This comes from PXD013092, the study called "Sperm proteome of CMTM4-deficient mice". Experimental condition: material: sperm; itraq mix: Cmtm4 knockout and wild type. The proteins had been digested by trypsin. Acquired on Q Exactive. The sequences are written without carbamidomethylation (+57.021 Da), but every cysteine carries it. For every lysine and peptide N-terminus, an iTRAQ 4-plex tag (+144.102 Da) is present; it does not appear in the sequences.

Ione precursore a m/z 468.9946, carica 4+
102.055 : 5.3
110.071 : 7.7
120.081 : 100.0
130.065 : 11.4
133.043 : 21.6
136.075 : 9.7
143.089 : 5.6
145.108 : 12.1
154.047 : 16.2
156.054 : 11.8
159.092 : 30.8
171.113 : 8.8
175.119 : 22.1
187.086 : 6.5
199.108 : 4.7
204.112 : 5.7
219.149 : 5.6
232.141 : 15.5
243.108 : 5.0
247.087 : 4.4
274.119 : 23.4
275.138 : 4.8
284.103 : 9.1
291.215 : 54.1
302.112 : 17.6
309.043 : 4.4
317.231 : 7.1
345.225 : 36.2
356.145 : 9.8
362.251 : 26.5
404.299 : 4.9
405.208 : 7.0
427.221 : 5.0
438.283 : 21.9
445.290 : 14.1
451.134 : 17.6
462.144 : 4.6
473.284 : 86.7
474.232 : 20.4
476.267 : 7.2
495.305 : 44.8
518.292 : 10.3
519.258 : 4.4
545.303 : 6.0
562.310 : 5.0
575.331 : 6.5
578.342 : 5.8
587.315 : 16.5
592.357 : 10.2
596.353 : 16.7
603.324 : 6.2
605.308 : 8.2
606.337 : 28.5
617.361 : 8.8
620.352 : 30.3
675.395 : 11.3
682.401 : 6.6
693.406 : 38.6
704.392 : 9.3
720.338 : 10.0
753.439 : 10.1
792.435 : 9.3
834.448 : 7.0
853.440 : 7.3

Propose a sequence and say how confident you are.
SIQFVDWCPTGFK, confident, 99%

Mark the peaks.
immonium F	120.081
b3	473.284
y1	291.215
y3	495.305
y5	693.406
b2	345.225
immonium W	159.092
b4	620.352
int. DW-CO	274.119
y2	438.283
immonium C(cam)	133.043
int. DW	302.112
y4	596.353
b1	232.141
a3	445.290
whole tag	145.108
y5-H2O	675.395
a4	592.357
int. PT-CO	171.113
y6	853.440
a2	317.231
b6	834.448
b4-NH3	603.324
y4-H2O	578.342
y6^2+	427.221
int. PT	199.108
int. DWC	462.144